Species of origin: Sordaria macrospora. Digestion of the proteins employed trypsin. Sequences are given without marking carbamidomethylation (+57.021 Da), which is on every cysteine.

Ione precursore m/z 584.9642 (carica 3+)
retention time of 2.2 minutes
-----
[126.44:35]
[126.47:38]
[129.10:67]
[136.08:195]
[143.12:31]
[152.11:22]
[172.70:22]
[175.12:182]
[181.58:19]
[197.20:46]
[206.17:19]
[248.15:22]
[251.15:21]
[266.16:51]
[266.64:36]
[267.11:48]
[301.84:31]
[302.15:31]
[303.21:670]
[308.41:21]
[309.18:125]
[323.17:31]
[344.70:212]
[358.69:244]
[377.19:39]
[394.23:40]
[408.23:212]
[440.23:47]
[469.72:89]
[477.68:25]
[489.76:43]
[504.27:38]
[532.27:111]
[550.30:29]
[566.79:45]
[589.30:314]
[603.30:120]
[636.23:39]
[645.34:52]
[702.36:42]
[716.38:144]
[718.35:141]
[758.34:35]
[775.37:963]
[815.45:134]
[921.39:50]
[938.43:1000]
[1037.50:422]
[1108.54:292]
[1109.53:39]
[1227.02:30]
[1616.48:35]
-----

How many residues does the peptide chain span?
Number of residues: 15.

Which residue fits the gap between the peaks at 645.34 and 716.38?
The gap comes to 71.04. The residue that fits is alanine (A), residue mass 71.04.

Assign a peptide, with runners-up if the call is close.
HKEHIAVYGEGNDKR
How sure: high
Not ruled out: nothing close

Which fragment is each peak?
ion	m/z
Imm-Y	136.08
y2^2	152.11
y1	175.12
int(HI)	251.15
b2	266.16
b4^2	266.64
int(EH)	267.11
y2	303.21
b5^2	323.17
b6^2	358.69
b3-H2O	377.19
b7^2	408.23
y8^2	469.72
b8^2	489.76
a4	504.27
b4	532.27
y5	589.30
b5	645.34
b6	716.38
y6	718.35
y7-NH3	758.34
y7	775.37
b7	815.45
y8-NH3	921.39
y8	938.43
y9	1037.50
y10	1108.54

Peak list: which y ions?
y1, y2, y5, y6, y7, y8, y9 and y10.

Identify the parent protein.
Glutamine synthetase (SMACR_06609, A0A8S8ZPY6), residues 282 to 296.

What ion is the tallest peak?
The peak at m/z 938.43 is y8: the last 8 residues (YGEGNDKR), charge 1+.

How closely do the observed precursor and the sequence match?
Error in ppm: +0.3 (calculated m/z 584.9641).